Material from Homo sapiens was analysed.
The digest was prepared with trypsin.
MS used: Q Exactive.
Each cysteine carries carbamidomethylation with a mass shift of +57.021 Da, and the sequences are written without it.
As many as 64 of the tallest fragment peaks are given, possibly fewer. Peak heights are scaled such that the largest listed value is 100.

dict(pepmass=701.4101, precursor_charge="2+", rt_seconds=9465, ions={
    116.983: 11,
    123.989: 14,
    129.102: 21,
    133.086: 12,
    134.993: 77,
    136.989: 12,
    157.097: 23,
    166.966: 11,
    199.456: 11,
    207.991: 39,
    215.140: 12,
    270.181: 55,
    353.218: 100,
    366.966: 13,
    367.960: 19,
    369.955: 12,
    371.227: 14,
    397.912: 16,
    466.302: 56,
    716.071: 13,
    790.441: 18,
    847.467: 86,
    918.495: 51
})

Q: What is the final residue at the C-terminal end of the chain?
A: Lysine, written K.

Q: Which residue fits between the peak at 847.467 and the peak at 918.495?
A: A residue mass of 71.037, that of alanine (A), matches the observed gap of 71.028.

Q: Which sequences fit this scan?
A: [Carbamyl]-IITLAGPTNAIFK (prob. 90%)

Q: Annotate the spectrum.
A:
a1: 129.102
b1: 157.097
int(IT): 215.140
b2: 270.181
b3-H2O: 353.218
b3: 371.227
b4-H2O: 466.302
y7: 790.441
y8: 847.467
y9: 918.495

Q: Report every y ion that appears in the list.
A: y7, y8 and y9.

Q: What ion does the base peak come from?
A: m/z 353.218 is assigned as b3-H2O, that is, the first 3 residues (IIT), charge 1+ after loss of water.

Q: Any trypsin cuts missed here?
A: No site was missed.